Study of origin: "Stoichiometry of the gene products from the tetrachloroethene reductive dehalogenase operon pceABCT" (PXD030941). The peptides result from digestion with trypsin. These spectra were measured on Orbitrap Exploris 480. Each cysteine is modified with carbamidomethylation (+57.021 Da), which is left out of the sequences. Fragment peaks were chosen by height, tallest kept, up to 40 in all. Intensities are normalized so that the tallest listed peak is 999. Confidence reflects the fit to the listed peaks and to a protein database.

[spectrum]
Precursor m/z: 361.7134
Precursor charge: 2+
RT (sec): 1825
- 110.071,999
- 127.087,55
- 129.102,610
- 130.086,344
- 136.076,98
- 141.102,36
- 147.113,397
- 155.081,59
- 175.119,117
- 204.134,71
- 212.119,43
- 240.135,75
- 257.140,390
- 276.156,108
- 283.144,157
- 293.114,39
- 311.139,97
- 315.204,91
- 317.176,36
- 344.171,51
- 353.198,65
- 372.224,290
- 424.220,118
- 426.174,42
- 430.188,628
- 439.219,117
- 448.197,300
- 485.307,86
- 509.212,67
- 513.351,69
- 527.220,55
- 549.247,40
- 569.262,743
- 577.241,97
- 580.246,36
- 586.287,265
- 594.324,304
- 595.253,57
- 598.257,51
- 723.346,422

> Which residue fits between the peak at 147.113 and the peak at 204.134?
The residue matching the gap of 57.021 is glycine (G), residue mass 57.021.

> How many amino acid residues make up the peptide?
Residue count: 7.

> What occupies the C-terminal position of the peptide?
Lysine, symbol K.

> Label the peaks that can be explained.
y1 +K = 147.113, y2 +G = 204.134, y4 +GY = 424.220, y6 +GI = 594.324, y1-H2O = 129.102, y1-NH3 = 130.086, prec-NH3(2+) = 353.198, Y immonium = 136.076

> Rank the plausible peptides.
{"KGIGYGK": 0.95}
Further peaks fit a co-eluting peptide: SSHNTAIGPAK, 3+, precursor 361.52. Ions: y3 = 315.204, y4 = 372.224, b4 = 426.174, y5 = 485.307, b5 = 527.220, b6 = 598.257